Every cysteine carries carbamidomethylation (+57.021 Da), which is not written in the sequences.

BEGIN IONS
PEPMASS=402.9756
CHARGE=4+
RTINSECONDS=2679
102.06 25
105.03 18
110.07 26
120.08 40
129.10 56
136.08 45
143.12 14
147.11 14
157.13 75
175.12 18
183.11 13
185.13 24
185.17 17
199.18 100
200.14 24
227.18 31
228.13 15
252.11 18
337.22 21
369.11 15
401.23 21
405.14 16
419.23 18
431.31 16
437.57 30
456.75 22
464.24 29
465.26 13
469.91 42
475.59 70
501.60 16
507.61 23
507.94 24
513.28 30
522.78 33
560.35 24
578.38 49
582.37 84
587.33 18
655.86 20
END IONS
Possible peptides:
- ALNHEIEELEKRK	firm
Modifications: none
Error: +6.3 ppm
Matched intensity: 37%
Cleavages seen: 8 of 12
From protein: Structural maintenance of chromosomes protein 2 (SMC2, O95347)
Location: 276-288
Taxon: Homo sapiens
Measured neutral mass: 1607.873 Da
Stretches of unproven order: E5-E8, K11-R12
Annotated peaks: 157.13: a2; 475.59: y11+++; 129.10: y1-H2O; 513.28: y12+++; 437.57: y10+++; 110.07: immonium H; 102.06: immonium E; 560.35: y4; 185.13: b2; 337.22: y5++; 655.86: y10++; 587.33: y9++; 431.31: y3; 147.11: y1

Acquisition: Taxonomy: Homo sapiens. Experimental condition: strain: SH-SY5Y; material: cells; genotype: tetracycline-inducible TrkA expression, induced; treatment: NGF, unstimulated control (SILAC mix); method: Q Exactive, triple SILAC labelling; extract: TrkA interactome pull-down; silac time points: 0, 5, 10 min. Enzyme: trypsin. Precursor fragmentation: HCD.